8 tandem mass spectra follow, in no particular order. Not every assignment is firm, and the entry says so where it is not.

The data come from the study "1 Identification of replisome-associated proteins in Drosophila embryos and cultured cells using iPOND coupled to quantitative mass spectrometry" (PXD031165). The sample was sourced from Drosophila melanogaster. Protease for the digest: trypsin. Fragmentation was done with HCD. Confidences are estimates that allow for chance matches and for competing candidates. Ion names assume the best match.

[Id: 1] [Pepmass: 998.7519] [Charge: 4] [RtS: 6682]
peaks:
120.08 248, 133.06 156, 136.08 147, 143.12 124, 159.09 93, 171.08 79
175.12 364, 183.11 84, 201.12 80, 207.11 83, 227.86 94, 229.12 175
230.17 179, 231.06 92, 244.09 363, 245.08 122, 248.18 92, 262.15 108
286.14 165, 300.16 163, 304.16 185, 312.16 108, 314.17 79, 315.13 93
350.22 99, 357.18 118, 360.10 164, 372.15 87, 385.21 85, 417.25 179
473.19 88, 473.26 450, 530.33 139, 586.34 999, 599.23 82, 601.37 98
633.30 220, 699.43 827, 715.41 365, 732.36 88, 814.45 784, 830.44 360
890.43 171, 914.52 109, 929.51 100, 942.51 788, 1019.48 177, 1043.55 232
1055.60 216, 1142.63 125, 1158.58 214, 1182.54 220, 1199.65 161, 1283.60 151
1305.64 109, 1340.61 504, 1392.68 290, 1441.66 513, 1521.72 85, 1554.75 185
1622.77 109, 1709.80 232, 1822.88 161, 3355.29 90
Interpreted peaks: [(175.12, "y1 +R"), (304.16, "y2 +E"), (417.25, "y3 +I"), (530.33, "y4 +L"), (601.37, "y5 +A"), (715.41, "y6 +N"), (830.44, "y7 +D"), (929.51, "y8 +V"), (1043.55, "y9 +N"), (1158.58, "y10 +D"), (1305.64, "y11 +F"), (1392.68, "y12 +S"), (1521.72, "y13 +E"), (1622.77, "y14 +T"), (1709.80, "y15 +S"), (1822.88, "y16 +I"), (473.26, "b2 +(+229.16)-NE"), (586.34, "b3 +L"), (699.43, "b4 +I"), (814.45, "b5 +D"), (942.51, "b6 +Q"), (1055.60, "b7 +L"), (1142.63, "b8 +S"), (1199.65, "b9 +G"), (914.52, "a6"), (183.11, "LS-H2O internal"), (201.12, "LS internal"), (229.12, "ID internal"), (231.06, "DD internal"), (244.09, "DQ internal"), (245.08, "DE internal"), (286.14, "GLD internal"), (300.16, "LAD internal"), (314.17, "ELA internal"), (357.18, "IDQ internal"), (360.10, "DDE internal"), (385.21, "ADVV internal"), (473.19, "LDDE internal"), (120.08, "imm F"), (230.17, "cleaved tag")]
Plausible peptides:
1. (+229.16)-NELIDQLSGLDDELADVVISTESFDNVDNALIER via the M+1 peak, 99%
Mods: a TMT 6/10/11-plex tag on the N-terminus
Calculated mass: 3989.9796 Da
Share of listed intensity explained: 72%

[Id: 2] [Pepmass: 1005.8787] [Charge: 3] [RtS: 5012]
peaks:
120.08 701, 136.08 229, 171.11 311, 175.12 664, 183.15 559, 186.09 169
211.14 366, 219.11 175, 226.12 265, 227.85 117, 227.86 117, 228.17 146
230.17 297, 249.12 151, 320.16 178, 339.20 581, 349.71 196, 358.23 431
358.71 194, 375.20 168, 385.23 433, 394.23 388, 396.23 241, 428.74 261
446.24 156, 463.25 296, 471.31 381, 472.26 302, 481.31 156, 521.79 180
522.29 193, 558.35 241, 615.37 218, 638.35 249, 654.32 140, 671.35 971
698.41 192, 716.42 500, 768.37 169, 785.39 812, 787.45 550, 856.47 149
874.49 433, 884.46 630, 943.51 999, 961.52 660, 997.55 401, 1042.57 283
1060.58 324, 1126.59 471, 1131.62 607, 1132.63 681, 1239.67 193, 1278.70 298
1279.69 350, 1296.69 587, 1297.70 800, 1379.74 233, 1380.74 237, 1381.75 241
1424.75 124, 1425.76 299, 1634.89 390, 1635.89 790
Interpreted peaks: [(175.12, "y1 +R"), (375.20, "y3 +AE"), (446.24, "y4 +A"), (671.35, "y6 +PQ"), (785.39, "y7 +N"), (884.46, "y8 +V"), (997.55, "y9 +I"), (1126.59, "y10 +E"), (1239.67, "y11 +L"), (1296.69, "y12 +G"), (1424.75, "y13 +Q"), (1634.89, "y15 +PL"), (358.23, "b1 +(+229.16)-Q"), (471.31, "b2 +I"), (558.35, "b3 +S"), (615.37, "b4 +G"), (716.42, "b5 +T"), (787.45, "b6 +A"), (874.49, "b7 +S"), (961.52, "b8 +S"), (1060.58, "b9 +V"), (1131.62, "b10 +A"), (1278.70, "b11 +F"), (1379.74, "b12 +T"), (654.32, "y6-NH3"), (768.37, "y7-NH3"), (698.41, "b5-H2O"), (856.47, "b7-H2O"), (943.51, "b8-H2O"), (1042.57, "b9-H2O"), (171.11, "VA internal"), (183.15, "PL-CO internal"), (186.09, "QG internal"), (211.14, "PL internal"), (219.11, "AF internal"), (226.12, "PQ internal"), (249.12, "FT internal"), (320.16, "AFT internal"), (339.20, "PLQ internal"), (396.23, "PLQG internal"), (638.35, "PLQGLE internal"), (120.08, "imm F"), (230.17, "cleaved tag"), (1132.63, "b10 iso1"), (1279.69, "b11 iso1"), (1297.70, "y12 iso1"), (1380.74, "b12 iso1"), (1381.75, "b12 iso2"), (1425.76, "y13 iso1"), (1635.89, "y15 iso1")]
Plausible peptides:
1. (+229.16)-QISGTASSVAFTPLQGLEIVNPQAAER via the M+2 peak, 99%
Mods: a TMT 6/10/11-plex tag on the N-terminus
Calculated mass: 3012.6083 Da
Share of listed intensity explained: 86%

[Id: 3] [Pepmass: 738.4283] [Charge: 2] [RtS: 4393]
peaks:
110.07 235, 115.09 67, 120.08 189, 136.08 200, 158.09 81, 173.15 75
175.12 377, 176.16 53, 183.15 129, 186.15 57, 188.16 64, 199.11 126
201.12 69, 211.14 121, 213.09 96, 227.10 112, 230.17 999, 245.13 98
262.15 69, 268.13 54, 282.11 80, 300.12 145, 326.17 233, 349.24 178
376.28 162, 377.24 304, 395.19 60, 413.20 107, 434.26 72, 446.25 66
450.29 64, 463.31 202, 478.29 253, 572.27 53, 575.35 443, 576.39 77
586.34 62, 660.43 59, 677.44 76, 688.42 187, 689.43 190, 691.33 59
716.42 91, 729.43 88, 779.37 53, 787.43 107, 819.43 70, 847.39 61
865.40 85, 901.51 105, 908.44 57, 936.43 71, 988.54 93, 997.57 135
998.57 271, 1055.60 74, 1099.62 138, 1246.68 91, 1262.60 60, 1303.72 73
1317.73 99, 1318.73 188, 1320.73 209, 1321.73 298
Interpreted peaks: [(175.12, "y1 +R"), (262.15, "y2 +S"), (575.35, "y5 +SLI"), (787.43, "y7 +PD"), (997.57, "y9 +PL"), (377.24, "b1 +(+229.16)-F"), (478.29, "b2 +T"), (688.42, "b4 +PL"), (158.09, "y1-NH3"), (245.13, "y2-NH3"), (349.24, "a1"), (450.29, "a2"), (660.43, "a4"), (282.11, "PDS-H2O internal"), (300.12, "PDS internal"), (326.17, "LPD internal"), (413.20, "LPDS internal"), (120.08, "imm F"), (230.17, "cleaved tag"), (689.43, "b4 iso1"), (998.57, "y9 iso1")]
Plausible peptides:
1. (+229.16)-FTPLPDSLISR via the M+1 peak, 99%
Mods: a TMT 6/10/11-plex tag on the N-terminus
Calculated mass: 1473.8394 Da
Share of listed intensity explained: 51%

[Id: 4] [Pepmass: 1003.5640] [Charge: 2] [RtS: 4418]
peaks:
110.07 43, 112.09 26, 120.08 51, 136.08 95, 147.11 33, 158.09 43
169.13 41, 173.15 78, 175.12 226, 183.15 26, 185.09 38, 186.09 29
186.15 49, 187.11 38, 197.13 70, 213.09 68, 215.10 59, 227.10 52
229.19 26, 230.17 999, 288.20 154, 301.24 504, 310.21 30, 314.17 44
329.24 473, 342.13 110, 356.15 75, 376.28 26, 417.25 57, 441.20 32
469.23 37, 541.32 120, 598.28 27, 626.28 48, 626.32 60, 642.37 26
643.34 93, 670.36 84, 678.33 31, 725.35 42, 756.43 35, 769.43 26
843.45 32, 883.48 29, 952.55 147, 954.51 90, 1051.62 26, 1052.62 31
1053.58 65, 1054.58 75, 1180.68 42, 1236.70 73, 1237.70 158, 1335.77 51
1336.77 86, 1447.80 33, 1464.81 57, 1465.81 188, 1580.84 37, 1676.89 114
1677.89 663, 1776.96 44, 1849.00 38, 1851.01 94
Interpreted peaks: [(175.12, "y1 +R"), (288.20, "y2 +I"), (417.25, "y3 +E"), (643.34, "y5 +PE"), (756.43, "y6 +L"), (952.55, "y8 +PV"), (1051.62, "y9 +V"), (1236.70, "y12 +GGA"), (1335.77, "y13 +V"), (1464.81, "y14 +E"), (1676.89, "y16 +PD"), (329.24, "b1 +(+229.16)-V"), (541.32, "b3 +PD"), (670.36, "b4 +E"), (769.43, "b5 +V"), (883.48, "b7 +GG"), (954.51, "b8 +A"), (1053.58, "b9 +V"), (158.09, "y1-NH3"), (626.32, "y5-NH3"), (301.24, "a1"), (642.37, "a4"), (169.13, "VP-CO internal"), (185.09, "PD-CO internal"), (186.09, "GGA internal"), (197.13, "VP internal"), (213.09, "PD internal"), (227.10, "PE internal"), (310.21, "PVL internal"), (342.13, "PDE internal"), (356.15, "PEE internal"), (441.20, "PDEV internal"), (469.23, "LPEE internal"), (112.09, "imm R-NH3"), (230.17, "cleaved tag"), (1052.62, "y9 iso1"), (1054.58, "b9 iso1"), (1237.70, "y12 iso1"), (1336.77, "y13 iso1"), (1465.81, "y14 iso1"), (1677.89, "y16 iso1")]
Plausible peptides:
1. (+229.16)-VPDEVGGAVPVLPEEIR via the M+1 peak, 99%
Mods: a TMT 6/10/11-plex tag on the N-terminus
Calculated mass: 2004.1094 Da
Share of listed intensity explained: 84%

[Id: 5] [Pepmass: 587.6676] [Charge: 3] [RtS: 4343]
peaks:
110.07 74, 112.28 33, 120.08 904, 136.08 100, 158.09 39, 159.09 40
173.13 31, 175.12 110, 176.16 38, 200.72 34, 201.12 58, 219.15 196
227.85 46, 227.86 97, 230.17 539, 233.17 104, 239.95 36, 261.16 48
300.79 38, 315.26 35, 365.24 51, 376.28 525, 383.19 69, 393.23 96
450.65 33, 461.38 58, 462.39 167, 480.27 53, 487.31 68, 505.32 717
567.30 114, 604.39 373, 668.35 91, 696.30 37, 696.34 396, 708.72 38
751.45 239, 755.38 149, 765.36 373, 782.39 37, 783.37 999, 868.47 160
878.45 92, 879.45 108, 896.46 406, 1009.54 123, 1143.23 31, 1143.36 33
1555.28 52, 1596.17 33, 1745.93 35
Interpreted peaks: [(376.28, "y1 +K(+229.16)"), (505.32, "y2 +E"), (604.39, "y3 +V"), (751.45, "y4 +F"), (393.23, "b1 +(+229.16)-Y"), (480.27, "b2 +S"), (567.30, "b3 +S"), (696.34, "b4 +E"), (783.37, "b5 +S"), (896.46, "b6 +I"), (1009.54, "b7 +L"), (487.31, "y2-H2O"), (765.36, "b5-H2O"), (878.45, "b6-H2O"), (365.24, "a1"), (668.35, "a4"), (755.38, "a5"), (868.47, "a6"), (173.13, "SI-CO internal"), (201.12, "SI internal"), (233.17, "LF-CO internal"), (261.16, "LF internal"), (120.08, "imm F"), (136.08, "imm Y"), (230.17, "cleaved tag"), (879.45, "b6-H2O iso1")]
Plausible peptides:
1. (+229.16)-YSSESILFVEK(+229.16) via the M+1 peak, 99%
Mods: a TMT 6/10/11-plex tag on the N-terminus and a TMT 6/10/11-plex tag on K11
Calculated mass: 1758.9809 Da
Share of listed intensity explained: 83%

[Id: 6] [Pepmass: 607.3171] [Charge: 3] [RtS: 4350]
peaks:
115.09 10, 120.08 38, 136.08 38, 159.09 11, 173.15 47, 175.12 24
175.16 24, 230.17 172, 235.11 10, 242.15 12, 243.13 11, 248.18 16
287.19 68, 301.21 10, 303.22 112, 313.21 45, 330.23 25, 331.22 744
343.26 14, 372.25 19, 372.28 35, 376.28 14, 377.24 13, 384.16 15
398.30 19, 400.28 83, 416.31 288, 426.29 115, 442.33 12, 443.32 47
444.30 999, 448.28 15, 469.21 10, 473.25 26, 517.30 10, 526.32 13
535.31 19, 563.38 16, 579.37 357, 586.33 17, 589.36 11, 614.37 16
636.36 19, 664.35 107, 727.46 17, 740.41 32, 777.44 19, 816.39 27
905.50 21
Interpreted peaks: [(175.12, "y1 +R"), (473.25, "y5"), (586.33, "y6 +L"), (816.39, "y8 +DD"), (377.24, "b1 +(+229.16)-F"), (448.28, "b2 +A"), (535.31, "b3 +S"), (664.35, "b4 +E"), (777.44, "b5 +I"), (905.50, "b7 +AG"), (517.30, "b3-H2O"), (636.36, "a4"), (120.08, "imm F"), (230.17, "cleaved tag")]
Plausible peptides:
1. (+229.16)-FASEIAGVDDLGT(-18.01)TGR, 15%
2. (+229.16)-FASEIAGVDDLGTT(-18.01)GR, 15%

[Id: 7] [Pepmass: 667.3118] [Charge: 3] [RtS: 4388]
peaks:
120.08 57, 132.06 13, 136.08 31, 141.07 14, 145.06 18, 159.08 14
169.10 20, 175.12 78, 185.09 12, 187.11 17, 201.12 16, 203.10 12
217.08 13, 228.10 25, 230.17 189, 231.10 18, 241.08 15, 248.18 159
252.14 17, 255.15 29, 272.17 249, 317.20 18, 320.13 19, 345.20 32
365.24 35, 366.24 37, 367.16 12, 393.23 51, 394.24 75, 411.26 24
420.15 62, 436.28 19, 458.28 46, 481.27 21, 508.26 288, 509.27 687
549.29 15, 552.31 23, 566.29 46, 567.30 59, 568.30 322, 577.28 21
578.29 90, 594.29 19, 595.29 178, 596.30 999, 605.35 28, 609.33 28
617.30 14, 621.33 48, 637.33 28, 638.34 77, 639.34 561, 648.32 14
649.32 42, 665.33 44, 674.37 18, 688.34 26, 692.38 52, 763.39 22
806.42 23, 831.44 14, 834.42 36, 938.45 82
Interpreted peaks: [(175.12, "y1 +R"), (272.17, "y2 +P"), (345.20, "b1 +(+229.16)-D"), (458.28, "b2 +I"), (605.35, "b3 +F"), (692.38, "b4 +S"), (938.45, "b6 +MD"), (255.15, "y2-NH3"), (674.37, "b4-H2O"), (317.20, "a1"), (120.08, "imm F"), (230.17, "cleaved tag")]
Plausible peptides:
1. (+229.16)-DIFSMDVTEEESDPR via the M+1 peak, 80%

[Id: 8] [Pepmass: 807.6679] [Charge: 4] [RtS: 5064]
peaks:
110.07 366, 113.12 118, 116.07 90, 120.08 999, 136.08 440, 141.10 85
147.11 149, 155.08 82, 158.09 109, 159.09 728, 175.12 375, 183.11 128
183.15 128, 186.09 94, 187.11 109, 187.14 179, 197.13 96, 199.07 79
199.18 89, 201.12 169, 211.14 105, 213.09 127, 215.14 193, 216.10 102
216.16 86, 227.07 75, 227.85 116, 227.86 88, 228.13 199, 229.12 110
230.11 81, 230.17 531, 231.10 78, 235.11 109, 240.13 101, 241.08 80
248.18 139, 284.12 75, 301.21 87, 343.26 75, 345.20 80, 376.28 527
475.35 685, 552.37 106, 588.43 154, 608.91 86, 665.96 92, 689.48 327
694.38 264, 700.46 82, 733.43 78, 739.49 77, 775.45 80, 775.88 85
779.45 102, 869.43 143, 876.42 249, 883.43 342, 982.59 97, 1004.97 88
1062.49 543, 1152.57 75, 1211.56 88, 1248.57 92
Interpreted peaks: [(376.28, "y1 +K(+229.16)"), (475.35, "y2 +V"), (588.43, "y3 +I"), (689.48, "y4 +T"), (876.42, "b6"), (775.88, "b11^2"), (883.43, "b13^2 +SQ"), (1004.97, "b15^2 +WG"), (1062.49, "b16^2 +D"), (1211.56, "b19-NH3^2"), (183.11, "VT-H2O internal"), (187.11, "SV internal"), (187.14, "TI-CO internal"), (197.13, "TI-H2O internal"), (201.12, "VT internal"), (213.09, "TE-H2O internal"), (215.14, "TI internal"), (216.10, "SQ internal"), (229.12, "DI internal"), (231.10, "TE internal"), (235.11, "FS internal"), (120.08, "imm F"), (159.09, "imm W"), (230.17, "cleaved tag")]
Plausible peptides:
1. (+229.16)-TATEEDIREEFSQWGDVESVTIVK(+229.16) via the M+1 peak, 90%
Mods: a TMT 6/10/11-plex tag on the N-terminus and a TMT 6/10/11-plex tag on K24
Calculated mass: 3225.6447 Da
Share of listed intensity explained: 58%